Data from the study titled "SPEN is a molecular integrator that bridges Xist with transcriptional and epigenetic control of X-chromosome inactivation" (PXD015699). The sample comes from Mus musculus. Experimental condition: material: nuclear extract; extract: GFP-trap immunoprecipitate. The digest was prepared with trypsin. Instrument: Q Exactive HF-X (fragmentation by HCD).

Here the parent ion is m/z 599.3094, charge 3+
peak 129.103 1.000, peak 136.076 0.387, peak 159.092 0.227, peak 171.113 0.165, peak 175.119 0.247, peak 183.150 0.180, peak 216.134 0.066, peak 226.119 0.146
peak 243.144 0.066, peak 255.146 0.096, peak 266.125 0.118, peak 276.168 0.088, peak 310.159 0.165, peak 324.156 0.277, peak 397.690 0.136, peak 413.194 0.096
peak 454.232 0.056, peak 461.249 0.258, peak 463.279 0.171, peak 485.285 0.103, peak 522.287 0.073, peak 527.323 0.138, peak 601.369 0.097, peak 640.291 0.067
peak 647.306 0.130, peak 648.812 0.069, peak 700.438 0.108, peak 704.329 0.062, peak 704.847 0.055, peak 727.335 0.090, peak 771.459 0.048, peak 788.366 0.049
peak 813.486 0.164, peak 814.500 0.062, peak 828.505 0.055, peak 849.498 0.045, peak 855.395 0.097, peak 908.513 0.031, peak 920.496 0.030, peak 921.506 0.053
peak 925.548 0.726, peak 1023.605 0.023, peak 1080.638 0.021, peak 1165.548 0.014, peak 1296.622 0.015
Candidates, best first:
* HQFPHFLEENKIAVS 0.90
Molecular formula: C83H122N22O23 | Calculated mass: 1794.9053 Da | Intensity explained: 14% | Measured neutral mass: 1794.906 Da | Residues the ladder does not order: H1-Q2, P4-H5, K11-S15
Assigned peaks:
b5^2 324.156
b6^2 397.690
b5 647.306
b2 266.125
b3 413.194
b10^2 640.291
b7^2 454.232
b9 1165.548